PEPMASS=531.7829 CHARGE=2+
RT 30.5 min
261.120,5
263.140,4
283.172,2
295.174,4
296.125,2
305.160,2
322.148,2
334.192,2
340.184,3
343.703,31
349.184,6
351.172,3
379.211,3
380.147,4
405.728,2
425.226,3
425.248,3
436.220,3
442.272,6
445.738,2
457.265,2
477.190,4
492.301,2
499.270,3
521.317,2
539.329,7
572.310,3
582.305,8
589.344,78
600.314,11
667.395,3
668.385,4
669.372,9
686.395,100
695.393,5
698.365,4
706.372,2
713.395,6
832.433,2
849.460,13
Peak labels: 499.270 b_4, 600.314 b_5, 713.395 b_6, 405.728 b_7++, 582.305 b_5-H2O, 695.393 b_6-H2O
Possible identities:
1. FITHTIPFS (moderate, 75%)
2. anything else (very low, 25%)
Observed mass: 1061.551 Da

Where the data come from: Instrument for these spectra: timsTOF Pro.